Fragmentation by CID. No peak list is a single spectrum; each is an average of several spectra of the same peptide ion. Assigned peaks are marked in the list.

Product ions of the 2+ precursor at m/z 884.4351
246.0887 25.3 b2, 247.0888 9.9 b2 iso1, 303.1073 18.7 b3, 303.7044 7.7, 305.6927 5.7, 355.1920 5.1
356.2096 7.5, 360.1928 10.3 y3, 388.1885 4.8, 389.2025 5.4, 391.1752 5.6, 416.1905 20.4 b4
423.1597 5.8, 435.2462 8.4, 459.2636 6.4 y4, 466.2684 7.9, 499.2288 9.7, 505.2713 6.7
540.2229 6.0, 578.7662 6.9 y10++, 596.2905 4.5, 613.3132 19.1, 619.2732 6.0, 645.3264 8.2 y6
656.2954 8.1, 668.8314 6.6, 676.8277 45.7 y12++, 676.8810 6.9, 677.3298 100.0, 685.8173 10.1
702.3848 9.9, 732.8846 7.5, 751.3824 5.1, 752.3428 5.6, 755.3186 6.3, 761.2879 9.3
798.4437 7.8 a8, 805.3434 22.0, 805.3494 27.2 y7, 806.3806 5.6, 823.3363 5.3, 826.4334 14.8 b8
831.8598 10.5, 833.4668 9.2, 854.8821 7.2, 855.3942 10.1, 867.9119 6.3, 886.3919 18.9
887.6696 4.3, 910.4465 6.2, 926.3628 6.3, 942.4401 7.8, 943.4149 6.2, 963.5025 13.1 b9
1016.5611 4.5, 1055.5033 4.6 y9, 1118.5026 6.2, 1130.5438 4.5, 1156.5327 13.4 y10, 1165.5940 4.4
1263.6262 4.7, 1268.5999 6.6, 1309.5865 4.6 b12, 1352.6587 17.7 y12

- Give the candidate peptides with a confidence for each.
  NMGIPVTIHC[Carbamidomethyl]GEVANR
Match confidence: 0.99

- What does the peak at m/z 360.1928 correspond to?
  m/z 360.1928, ion y3, the last 3 residues (ANR), charge 1+.

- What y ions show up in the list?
  y3, y4, y6, y7, y9, y10 and y12.

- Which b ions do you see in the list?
  b2, b3, b4, b8, b9 and b12.